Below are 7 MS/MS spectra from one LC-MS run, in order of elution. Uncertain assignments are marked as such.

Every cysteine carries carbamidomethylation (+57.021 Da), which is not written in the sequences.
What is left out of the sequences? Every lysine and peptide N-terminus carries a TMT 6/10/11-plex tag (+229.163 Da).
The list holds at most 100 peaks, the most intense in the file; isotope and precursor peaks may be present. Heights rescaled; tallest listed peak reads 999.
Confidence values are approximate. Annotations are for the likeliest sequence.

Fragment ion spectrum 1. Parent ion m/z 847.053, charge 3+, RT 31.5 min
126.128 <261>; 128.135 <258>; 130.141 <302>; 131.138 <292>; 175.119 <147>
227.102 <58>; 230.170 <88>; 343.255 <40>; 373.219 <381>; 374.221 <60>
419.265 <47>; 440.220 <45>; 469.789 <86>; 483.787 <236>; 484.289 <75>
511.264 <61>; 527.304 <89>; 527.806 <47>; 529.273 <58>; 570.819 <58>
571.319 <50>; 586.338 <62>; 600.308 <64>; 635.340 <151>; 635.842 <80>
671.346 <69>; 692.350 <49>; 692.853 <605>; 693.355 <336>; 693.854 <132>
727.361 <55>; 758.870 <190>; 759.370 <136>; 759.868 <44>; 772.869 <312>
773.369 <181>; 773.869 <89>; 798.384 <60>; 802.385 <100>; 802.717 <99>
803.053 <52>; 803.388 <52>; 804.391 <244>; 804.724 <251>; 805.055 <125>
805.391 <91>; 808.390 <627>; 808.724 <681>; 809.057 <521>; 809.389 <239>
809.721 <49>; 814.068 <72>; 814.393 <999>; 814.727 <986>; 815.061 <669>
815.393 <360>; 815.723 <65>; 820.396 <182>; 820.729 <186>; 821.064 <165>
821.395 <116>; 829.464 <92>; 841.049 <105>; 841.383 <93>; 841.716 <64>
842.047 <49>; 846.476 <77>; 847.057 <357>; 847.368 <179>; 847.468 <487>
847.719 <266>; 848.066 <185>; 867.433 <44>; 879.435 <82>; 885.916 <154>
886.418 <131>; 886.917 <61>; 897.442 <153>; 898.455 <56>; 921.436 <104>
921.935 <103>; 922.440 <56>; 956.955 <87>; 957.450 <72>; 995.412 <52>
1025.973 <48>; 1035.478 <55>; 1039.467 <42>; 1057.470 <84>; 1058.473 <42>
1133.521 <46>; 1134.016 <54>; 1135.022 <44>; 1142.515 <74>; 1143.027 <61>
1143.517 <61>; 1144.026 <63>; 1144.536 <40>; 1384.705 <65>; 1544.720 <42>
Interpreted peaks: 814.393 [parent-H3PO4^3+], 814.727 [parent-H3PO4^3+ iso1], 815.061 [parent-H3PO4^3+ iso2], 692.853 [b8^2+], 373.219 [y3], 815.393 [parent-H3PO4^3+ iso3], 847.057 [parent^3+], 693.355 [b8^2+ iso1], 772.869 [b9^2+], 130.141 [reporter], 131.138 [reporter], 126.128 [reporter], 128.135 [reporter], 483.787 [b4^2+], 773.369 [b9^2+ iso1], 885.916 [b11^2+], 897.442 [y9-H3PO4], 635.340 [b7^2+], 175.119 [y1], 693.854 [b8^2+ iso2], 886.418 [b11^2+ iso1], 841.049 [parent-H2O^3+], 921.436 [b12^2+], 921.935 [b12^2+ iso1], 841.383 [parent-H2O^3+ iso1], 773.869 [b9^2+ iso2], 527.304 [b5^2+], 230.170 [cleaved tag], 956.955 [b13^2+], 1057.470 [y10-H3PO4], 635.842 [b7^2+ iso1], 484.289 [b4^2+ iso1], 957.450 [b13^2+ iso1], 671.346 [y7-H3PO4], 1384.705 [b8], 600.308 [y6-H3PO4], 841.716 [parent-H2O^3+ iso2], 886.917 [b11^2+ iso2], 374.221 [y3 iso1], 529.273 [y5-H3PO4], 570.819 [b6^2+], 227.102 [internal PE], 922.440 [b12^2+ iso2], 995.412 [y9], 571.319 [b6^2+ iso1], 842.047 [parent-H2O^3+ iso3], 527.806 [b5^2+ iso1], 419.265 [b3^2+], 1544.720 [b9], 1058.473 [y10-H3PO4 iso1]
Possible sequences: {"KSYESSEDCPEAASS[Phospho]PTR": 0.98}

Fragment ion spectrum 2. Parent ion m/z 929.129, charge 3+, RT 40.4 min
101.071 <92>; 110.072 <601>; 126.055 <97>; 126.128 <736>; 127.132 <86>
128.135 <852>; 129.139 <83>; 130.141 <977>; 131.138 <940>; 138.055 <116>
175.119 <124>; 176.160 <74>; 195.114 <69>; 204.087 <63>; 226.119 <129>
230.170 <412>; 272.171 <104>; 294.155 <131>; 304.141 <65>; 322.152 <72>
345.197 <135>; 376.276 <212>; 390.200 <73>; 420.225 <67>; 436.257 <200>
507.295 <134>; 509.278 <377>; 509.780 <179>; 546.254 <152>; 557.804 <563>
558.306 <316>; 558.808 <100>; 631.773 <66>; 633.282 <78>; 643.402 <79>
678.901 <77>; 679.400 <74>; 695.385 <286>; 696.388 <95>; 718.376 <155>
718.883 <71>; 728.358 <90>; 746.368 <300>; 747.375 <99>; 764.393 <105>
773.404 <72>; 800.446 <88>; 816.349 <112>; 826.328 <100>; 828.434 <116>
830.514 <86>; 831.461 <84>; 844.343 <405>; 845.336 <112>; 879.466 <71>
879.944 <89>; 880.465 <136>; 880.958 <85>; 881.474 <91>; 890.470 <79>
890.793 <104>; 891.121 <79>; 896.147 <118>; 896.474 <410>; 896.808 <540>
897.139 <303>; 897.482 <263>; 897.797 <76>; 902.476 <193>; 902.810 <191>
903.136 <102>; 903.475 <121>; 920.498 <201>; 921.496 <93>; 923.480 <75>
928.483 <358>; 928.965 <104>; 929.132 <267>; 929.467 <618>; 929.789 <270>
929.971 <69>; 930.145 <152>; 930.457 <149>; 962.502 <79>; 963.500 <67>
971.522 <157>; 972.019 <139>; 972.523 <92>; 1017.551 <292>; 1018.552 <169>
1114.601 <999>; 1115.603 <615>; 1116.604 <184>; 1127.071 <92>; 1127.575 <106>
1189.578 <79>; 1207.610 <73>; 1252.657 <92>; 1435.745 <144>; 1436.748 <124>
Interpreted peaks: 1114.601 [y10], 130.141 [reporter], 131.138 [reporter], 128.135 [reporter], 126.128 [reporter], 929.467 [parent^3+ iso1], 1115.603 [y10 iso1], 110.072 [Imm-H], 557.804 [y10^2+], 896.808 [parent-H3PO4^3+ iso1], 230.170 [cleaved tag], 896.474 [parent-H3PO4^3+], 844.343 [b5], 509.278 [y9^2+], 558.306 [y10^2+ iso1], 897.139 [parent-H3PO4^3+ iso2], 746.368 [b5-H3PO4], 1017.551 [y9], 695.385 [y6], 929.132 [parent^3+], 920.498 [y8], 436.257 [internal PPIQ], 902.476 [y8-H2O], 1116.604 [y10 iso2], 509.780 [y9^2+ iso1], 1018.552 [y9 iso1], 971.522 [y18^2+], 718.376 [y13^2+], 546.254 [b3-H3PO4], 1435.745 [y13], 972.019 [y18^2+ iso1], 507.295 [internal PPIQA], 226.119 [internal PQ], 175.119 [y1], 1436.748 [y13 iso1], 903.475 [y8-H2O iso1], 816.349 [a5], 272.171 [y2], 826.328 [b5-H2O], 558.808 [y10^2+ iso2], 747.375 [b5-H3PO4 iso1], 696.388 [y6 iso1], 921.496 [y8 iso1], 101.071 [Imm-Q], 1252.657 [b10-H3PO4], 972.523 [y18^2+ iso2], 127.132 [reporter], 129.139 [reporter], 962.502 [y18-H2O^2+], 1189.578 [y22-H2O^2+], 633.282 [b4-H3PO4], 390.200 [b1], 322.152 [internal PSH], 718.883 [y13^2+ iso1], 195.114 [internal PP], 420.225 [internal PPPQ], 304.141 [internal PSH-H2O]
Possible sequences: {"CSS[Phospho]SLPPIQAPSHPPPQPPTQPR": 0.65, "CS[Phospho]SSLPPIQAPSHPPPQPPTQPR": 0.25, "CSSS[Phospho]LPPIQAPSHPPPQPPTQPR": 0.10}
Same sequence; the site is what is uncertain.

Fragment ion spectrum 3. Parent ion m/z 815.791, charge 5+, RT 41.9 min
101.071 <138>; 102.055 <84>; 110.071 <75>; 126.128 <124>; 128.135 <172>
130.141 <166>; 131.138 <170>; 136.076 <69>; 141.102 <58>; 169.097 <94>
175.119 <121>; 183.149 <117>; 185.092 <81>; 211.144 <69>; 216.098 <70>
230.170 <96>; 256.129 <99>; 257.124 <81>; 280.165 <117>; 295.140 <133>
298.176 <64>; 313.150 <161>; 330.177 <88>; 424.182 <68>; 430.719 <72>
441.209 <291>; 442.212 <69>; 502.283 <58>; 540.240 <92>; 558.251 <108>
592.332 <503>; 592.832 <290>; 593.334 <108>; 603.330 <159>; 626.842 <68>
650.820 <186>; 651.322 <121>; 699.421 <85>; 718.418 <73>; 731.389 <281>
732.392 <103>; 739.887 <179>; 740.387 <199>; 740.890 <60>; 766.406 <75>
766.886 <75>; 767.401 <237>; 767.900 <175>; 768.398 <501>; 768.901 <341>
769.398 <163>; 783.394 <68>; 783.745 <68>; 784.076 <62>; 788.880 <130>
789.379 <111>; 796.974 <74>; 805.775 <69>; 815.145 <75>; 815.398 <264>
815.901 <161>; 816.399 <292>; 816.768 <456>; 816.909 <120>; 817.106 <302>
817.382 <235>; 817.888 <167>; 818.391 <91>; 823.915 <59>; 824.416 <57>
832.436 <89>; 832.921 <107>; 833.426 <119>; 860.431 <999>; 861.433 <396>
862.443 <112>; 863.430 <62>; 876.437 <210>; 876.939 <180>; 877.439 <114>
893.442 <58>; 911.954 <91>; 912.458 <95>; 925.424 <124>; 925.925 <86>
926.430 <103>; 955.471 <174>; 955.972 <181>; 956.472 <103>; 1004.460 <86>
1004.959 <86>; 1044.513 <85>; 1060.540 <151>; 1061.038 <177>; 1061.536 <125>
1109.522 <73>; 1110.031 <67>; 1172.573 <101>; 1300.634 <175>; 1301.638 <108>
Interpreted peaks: 860.431 [b6], 592.332 [y12^2+], 768.398 [y16-H3PO4^2+], 861.433 [b6 iso1], 768.901 [y16-H3PO4^2+ iso1], 441.209 [internal PSQQ], 592.832 [y12^2+ iso1], 731.389 [b5], 876.437 [y18-H3PO4^2+], 740.387 [y15-H3PO4^2+ iso1], 955.972 [y20-H3PO4^2+ iso1], 876.939 [y18-H3PO4^2+ iso1], 739.887 [y15-H3PO4^2+], 1061.038 [y22-H3PO4^2+ iso1], 1300.634 [b10], 955.471 [y20-H3PO4^2+], 128.135 [reporter], 131.138 [reporter], 130.141 [reporter], 769.398 [y16-H3PO4^2+ iso2], 313.150 [internal PSQ], 603.330 [b4], 1060.540 [y22-H3PO4^2+], 101.071 [Imm-Q], 295.140 [internal PSQ-H2O], 788.880 [y15^2+], 1061.536 [y22-H3PO4^2+ iso2], 126.128 [reporter], 925.424 [y18^2+], 175.119 [y1], 833.426 [y17-H3PO4^2+ iso1], 183.149 [internal PL-CO], 280.165 [internal SPL-H2O], 877.439 [y18-H3PO4^2+ iso2], 862.443 [b6 iso2], 789.379 [y15^2+ iso1], 593.334 [y12^2+ iso2], 1301.638 [b10 iso1], 832.921 [y17-H3PO4^2+], 732.392 [b5 iso1], 926.430 [y18^2+ iso2], 956.472 [y20-H3PO4^2+ iso2], 1172.573 [b9], 256.129 [internal PAS], 230.170 [cleaved tag], 912.458 [y19-H3PO4^2+ iso1], 169.097 [internal PA], 911.954 [y19-H3PO4^2+], 832.436 [a6], 1004.460 [y20^2+], 925.925 [y18^2+ iso1], 1004.959 [y20^2+ iso1], 699.421 [y7], 1044.513 [b8], 102.055 [Imm-E], 257.124 [internal QQ], 185.092 [internal PS], 1109.522 [y22^2+], 216.098 [internal SQ], 442.212 [internal PSQQ iso1], 211.144 [internal PL], 626.842 [y13-H3PO4^2+], 1110.031 [y22^2+ iso1], 298.176 [internal SPL], 740.890 [y15-H3PO4^2+ iso2], 141.102 [internal PA-CO], 502.283 [b3]
Possible sequences: {"ANSTQEPSQQPASSGASPLSASEGPES[Phospho]PGSSRPSVAGLR": 0.99}

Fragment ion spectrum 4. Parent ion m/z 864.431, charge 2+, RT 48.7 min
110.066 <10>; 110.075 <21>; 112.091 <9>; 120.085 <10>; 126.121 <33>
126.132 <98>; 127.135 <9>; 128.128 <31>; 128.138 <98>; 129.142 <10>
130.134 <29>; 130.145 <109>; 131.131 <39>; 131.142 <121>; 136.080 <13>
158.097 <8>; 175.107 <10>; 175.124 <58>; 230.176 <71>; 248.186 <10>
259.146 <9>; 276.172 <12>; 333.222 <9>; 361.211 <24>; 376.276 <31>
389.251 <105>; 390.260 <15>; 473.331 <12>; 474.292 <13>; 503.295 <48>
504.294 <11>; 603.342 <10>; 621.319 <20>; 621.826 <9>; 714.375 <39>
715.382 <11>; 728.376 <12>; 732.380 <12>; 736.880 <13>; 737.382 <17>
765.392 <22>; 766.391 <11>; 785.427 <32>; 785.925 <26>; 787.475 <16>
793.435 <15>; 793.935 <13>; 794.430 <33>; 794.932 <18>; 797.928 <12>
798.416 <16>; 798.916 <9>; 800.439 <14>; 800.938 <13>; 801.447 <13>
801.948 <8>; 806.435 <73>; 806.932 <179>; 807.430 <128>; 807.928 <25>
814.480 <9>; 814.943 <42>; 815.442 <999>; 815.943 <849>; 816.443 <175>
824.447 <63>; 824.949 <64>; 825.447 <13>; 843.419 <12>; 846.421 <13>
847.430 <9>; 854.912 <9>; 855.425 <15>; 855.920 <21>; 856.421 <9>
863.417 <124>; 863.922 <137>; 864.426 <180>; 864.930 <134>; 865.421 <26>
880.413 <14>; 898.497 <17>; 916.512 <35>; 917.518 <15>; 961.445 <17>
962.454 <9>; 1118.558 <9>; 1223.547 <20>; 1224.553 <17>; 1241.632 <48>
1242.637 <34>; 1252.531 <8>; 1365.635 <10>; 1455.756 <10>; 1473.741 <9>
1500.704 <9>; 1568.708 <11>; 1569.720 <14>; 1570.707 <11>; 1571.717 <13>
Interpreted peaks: 815.442 [parent-H3PO4^2+], 815.943 [parent-H3PO4^2+ iso1], 864.426 [parent^2+], 816.443 [parent-H3PO4^2+ iso2], 864.930 [parent^2+ iso1], 131.142 [reporter], 130.145 [reporter], 389.251 [y3], 128.138 [reporter], 126.132 [reporter], 1241.632 [b10-H3PO4], 131.131 [reporter], 714.375 [b5-H3PO4], 916.512 [y8], 1242.637 [b10-H3PO4 iso1], 126.121 [reporter], 128.128 [reporter], 130.134 [reporter], 855.920 [parent-NH3^2+], 621.319 [b10-H3PO4^2+], 898.497 [y8-H2O], 787.475 [y7], 855.425 [parent-H2O^2+], 917.518 [y8 iso1], 843.419 [b6-H3PO4], 728.376 [b12-H3PO4^2+], 715.382 [b5-H3PO4 iso1], 129.142 [reporter], 1455.756 [b12-H3PO4], 856.421 [parent-NH3^2+ iso1], 621.826 [b10-H3PO4^2+ iso1], 127.135 [reporter]
Possible sequences: {"GSRS[Phospho]DELLGDLTR": 0.55, "GS[Phospho]RSDELLGDLTR": 0.35}
Same sequence; the site is what is uncertain.

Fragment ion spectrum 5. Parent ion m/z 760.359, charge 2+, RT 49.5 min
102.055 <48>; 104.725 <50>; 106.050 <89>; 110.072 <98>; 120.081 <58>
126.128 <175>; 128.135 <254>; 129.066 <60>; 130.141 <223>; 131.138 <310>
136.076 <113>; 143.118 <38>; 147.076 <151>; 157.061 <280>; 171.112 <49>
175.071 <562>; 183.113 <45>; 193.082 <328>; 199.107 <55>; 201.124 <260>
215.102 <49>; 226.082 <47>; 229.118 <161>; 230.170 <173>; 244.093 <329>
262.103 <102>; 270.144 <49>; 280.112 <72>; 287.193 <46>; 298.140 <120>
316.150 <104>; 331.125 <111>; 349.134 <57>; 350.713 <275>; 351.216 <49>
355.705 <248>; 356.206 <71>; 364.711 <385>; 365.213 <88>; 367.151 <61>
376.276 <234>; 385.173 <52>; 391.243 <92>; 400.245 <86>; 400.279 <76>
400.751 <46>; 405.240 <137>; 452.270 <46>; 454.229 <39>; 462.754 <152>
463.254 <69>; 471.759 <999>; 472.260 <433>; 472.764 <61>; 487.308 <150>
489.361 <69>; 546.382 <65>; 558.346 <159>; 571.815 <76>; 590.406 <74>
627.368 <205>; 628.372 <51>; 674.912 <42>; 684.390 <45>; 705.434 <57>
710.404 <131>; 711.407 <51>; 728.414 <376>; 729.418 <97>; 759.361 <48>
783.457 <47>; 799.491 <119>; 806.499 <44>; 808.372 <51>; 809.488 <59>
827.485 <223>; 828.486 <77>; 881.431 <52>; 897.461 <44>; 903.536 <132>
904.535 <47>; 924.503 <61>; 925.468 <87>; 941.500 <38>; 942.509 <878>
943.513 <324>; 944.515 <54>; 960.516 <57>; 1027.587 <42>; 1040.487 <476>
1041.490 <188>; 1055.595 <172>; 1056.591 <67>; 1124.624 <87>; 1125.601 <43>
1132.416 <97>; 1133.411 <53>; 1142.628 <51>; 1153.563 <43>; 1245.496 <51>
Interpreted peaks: 942.509 [b8-H3PO4], 175.071 [y2-H2O], 1040.487 [b8], 728.414 [b6-H3PO4], 193.082 [y2], 943.513 [b8-H3PO4 iso1], 131.138 [reporter], 128.135 [reporter], 130.141 [reporter], 827.485 [b7-H3PO4], 627.368 [b5-H3PO4], 1041.490 [b8 iso1], 126.128 [reporter], 230.170 [cleaved tag], 1055.595 [b9-H3PO4], 558.346 [b4], 487.308 [b3], 298.140 [internal TVD-H2O], 316.150 [internal TVD], 262.103 [y3-H2O], 729.418 [b6-H3PO4 iso1], 106.050 [y1], 925.468 [b7], 828.486 [b7-H3PO4 iso1], 400.279 [b2], 280.112 [y3], 1056.591 [b9-H3PO4 iso1], 367.151 [y4], 349.134 [y4-H2O], 944.515 [b8-H3PO4 iso2], 628.372 [b5-H3PO4 iso1], 1142.628 [b10-H3PO4], 808.372 [b6-H2O], 287.193 [b1], 897.461 [a7], 1153.563 [b9]
Possible sequences: {"GLSAS[Phospho]TVDLSSSS": 0.90, "GLSAST[Phospho]VDLSSSS": 0.05}
Same sequence; the site is what is uncertain.

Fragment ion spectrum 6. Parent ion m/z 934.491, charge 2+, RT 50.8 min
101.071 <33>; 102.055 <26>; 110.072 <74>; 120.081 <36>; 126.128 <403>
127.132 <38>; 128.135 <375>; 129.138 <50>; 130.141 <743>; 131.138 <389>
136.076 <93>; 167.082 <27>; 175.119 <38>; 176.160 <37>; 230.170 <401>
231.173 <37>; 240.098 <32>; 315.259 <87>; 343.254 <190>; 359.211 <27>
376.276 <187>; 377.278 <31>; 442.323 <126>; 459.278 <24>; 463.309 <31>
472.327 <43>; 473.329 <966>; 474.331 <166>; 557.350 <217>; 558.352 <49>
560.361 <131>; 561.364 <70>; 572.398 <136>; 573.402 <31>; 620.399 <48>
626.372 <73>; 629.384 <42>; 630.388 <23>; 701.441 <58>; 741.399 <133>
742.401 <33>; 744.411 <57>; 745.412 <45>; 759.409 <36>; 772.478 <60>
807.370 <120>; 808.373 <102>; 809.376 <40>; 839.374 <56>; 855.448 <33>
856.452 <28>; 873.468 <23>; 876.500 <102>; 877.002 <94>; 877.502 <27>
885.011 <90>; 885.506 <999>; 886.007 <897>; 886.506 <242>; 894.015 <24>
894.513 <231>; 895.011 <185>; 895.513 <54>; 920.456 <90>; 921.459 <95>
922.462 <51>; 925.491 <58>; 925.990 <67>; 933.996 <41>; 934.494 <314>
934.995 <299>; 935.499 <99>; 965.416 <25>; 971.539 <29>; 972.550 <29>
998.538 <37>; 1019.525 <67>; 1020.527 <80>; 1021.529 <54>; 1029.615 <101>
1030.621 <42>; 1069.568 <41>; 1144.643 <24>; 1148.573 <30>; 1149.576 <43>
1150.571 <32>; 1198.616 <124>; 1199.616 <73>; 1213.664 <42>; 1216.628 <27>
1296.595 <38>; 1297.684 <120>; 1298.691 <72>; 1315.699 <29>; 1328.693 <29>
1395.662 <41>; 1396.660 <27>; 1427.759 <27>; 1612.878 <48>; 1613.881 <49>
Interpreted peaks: 885.506 [parent-H3PO4^2+], 473.329 [y2], 886.007 [parent-H3PO4^2+ iso1], 130.141 [reporter], 126.128 [reporter], 230.170 [cleaved tag], 131.138 [reporter], 128.135 [reporter], 934.494 [parent^2+], 934.995 [parent^2+ iso1], 886.506 [parent-H3PO4^2+ iso2], 557.350 [b3], 343.254 [b1], 376.276 [y1], 474.331 [y2 iso1], 572.398 [y3], 741.399 [b5-H3PO4], 442.323 [b2], 1198.616 [b10-H3PO4], 1297.684 [b11-H3PO4], 1029.615 [y8], 935.499 [parent^2+ iso2], 315.259 [a1], 626.372 [b4-H3PO4], 1199.616 [b10-H3PO4 iso1], 1298.691 [b11-H3PO4 iso1], 925.990 [parent-H2O^2+ iso1], 772.478 [y5], 925.491 [parent-H2O^2+], 701.441 [y4], 839.374 [b5], 129.138 [reporter], 558.352 [b3 iso1], 1213.664 [y10-H3PO4], 1030.621 [y8 iso1], 1069.568 [b9-H3PO4], 1395.662 [b11], 127.132 [reporter], 1296.595 [b10], 998.538 [b8-H3PO4], 231.173 [cleaved tag iso1], 742.401 [b5-H3PO4 iso1], 377.278 [y1 iso1], 573.402 [y3 iso1], 1328.693 [y11-H3PO4], 1396.660 [b11 iso1], 1427.759 [y12-H3PO4], 102.055 [Imm-E], 965.416 [b7-H2O], 1144.643 [y9]
Possible sequences: {"LVDS[Phospho]DGSLAEVPK": 0.99}

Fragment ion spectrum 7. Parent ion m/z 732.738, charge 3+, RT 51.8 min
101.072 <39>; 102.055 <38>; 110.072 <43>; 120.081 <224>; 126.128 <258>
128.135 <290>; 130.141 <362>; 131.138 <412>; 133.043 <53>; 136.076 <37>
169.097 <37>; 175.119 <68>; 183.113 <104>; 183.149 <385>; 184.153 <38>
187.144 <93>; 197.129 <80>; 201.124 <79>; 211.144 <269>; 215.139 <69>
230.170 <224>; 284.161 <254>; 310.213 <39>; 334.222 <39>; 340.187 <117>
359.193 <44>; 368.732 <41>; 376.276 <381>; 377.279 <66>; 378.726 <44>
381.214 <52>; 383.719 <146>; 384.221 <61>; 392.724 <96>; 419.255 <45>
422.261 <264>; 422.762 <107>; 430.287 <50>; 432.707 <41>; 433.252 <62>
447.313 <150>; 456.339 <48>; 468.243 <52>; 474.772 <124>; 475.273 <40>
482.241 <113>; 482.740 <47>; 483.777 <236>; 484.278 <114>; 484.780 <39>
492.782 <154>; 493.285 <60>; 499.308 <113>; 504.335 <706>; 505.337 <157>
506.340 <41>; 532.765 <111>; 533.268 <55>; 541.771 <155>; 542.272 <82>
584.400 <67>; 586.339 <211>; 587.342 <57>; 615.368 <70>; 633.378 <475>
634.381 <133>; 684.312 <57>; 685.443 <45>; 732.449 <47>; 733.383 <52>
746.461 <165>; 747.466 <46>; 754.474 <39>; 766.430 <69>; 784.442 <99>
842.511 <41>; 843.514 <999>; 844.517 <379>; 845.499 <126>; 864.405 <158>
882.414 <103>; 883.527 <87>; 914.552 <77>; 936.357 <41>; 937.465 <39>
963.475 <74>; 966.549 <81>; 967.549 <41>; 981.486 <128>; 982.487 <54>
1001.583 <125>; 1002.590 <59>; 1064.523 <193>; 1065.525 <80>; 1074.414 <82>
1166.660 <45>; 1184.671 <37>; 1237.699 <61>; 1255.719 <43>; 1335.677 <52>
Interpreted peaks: 843.514 [y6], 504.335 [y3], 633.378 [y4], 131.138 [reporter], 183.149 [internal PL-CO], 376.276 [y1], 844.517 [y6 iso1], 130.141 [reporter], 128.135 [reporter], 211.144 [internal PL], 422.261 [y6^2+], 126.128 [reporter], 230.170 [cleaved tag], 586.339 [b4-H3PO4], 1064.523 [b8-H2O], 746.461 [y5], 864.405 [b6-H2O], 505.337 [y3 iso1], 492.782 [y8-NH3^2+], 447.313 [y2], 634.381 [y4 iso1], 981.486 [b7], 1001.583 [y8], 340.187 [internal PLE], 499.308 [b3-H2O], 422.762 [y6^2+ iso1], 183.113 [internal LS-H2O], 882.414 [b6], 784.442 [b6-H3PO4], 187.144 [internal TL-CO], 197.129 [internal TL-H2O], 1065.525 [b8-H2O iso1], 201.124 [internal LS], 914.552 [y7], 963.475 [b7-H2O], 615.368 [y4-H2O], 215.139 [internal TL], 377.279 [y1 iso1], 493.285 [y8-NH3^2+ iso1], 1002.590 [y8 iso1], 684.312 [b4], 587.342 [b4-H3PO4 iso1], 982.487 [b7 iso1], 1335.677 [b11-H2O], 468.243 [internal PLEGA], 430.287 [b2], 747.466 [y5 iso1], 1255.719 [b11-H3PO4], 506.340 [y3 iso2], 184.153 [internal PL-CO iso1], 102.055 [Imm-E], 169.097 [internal AP], 1184.671 [b10-H3PO4]
Possible sequences: {"SLSS[Phospho]PTVTLSAPLEGAK": 0.55, "SLS[Phospho]SPTVTLSAPLEGAK": 0.45}
Same sequence; the site is what is uncertain.

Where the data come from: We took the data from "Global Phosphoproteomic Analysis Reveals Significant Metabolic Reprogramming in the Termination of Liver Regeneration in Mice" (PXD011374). Organism: Mus musculus. Liver lysed in 8 M urea, reduced, alkylated and trypsin-digested. Peptides TMT-labelled and pooled, fractionated by high-pH reverse-phase HPLC into 12 fractions, IMAC phosphopeptide enrichment, then LC-MS/MS on a Q Exactive Plus. Recorded for this sample: material: liver; extract: phosphopeptides (IMAC enrichment). Cleavage enzyme: trypsin. Fragment spectra were generated by HCD and measured on Q Exactive Plus.